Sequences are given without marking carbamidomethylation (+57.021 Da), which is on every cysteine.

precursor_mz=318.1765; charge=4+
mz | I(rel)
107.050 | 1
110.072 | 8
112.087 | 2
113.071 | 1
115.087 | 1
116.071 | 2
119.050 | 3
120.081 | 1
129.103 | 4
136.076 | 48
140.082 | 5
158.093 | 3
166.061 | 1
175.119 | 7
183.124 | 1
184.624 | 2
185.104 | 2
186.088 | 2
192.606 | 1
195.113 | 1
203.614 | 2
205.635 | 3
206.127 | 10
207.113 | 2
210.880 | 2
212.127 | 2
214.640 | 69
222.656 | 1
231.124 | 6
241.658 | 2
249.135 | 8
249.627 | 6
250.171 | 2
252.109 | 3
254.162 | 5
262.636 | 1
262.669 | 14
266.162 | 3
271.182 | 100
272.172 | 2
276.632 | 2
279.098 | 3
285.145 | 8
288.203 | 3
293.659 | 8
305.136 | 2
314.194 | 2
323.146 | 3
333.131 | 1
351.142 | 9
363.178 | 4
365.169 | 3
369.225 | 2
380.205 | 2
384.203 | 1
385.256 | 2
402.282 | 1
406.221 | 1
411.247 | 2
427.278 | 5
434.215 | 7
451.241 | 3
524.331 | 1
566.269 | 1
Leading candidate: KHNAYDPRRL
Probability: 99%
Close rivals: none in contention
Modifications: none; Precursor mass error: +2.4 ppm; Explained intensity: 55%; Cleavages seen: 6 of 9; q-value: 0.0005
Assigned peaks: 110.072 imm H | 112.087 imm R-NH3 | 136.076 imm Y | 158.093 internal NA-CO | 186.088 internal NA | 222.656 y3++ | 249.135 b2-NH3+ | 252.109 internal HN | 254.162 internal PR | 262.669 y4-NH3++ | 266.162 b2+ | 271.182 y4++ | 279.098 internal YD | 288.203 y2+ | 323.146 internal HNA | 363.178 b3-NH3+ | 365.169 b6++ | 380.205 b3+ | 427.278 y3-NH3+ | 434.215 b4-NH3+ | 451.241 b4+ | 524.331 y4-NH3+

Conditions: The sample analysed here came from Macrostomum lignano. The sample: strain: DV1; material: tail tissue; extract: deglycosylated. Proteolysis was carried out with Lys-N. Instrument: Q Exactive, HCD.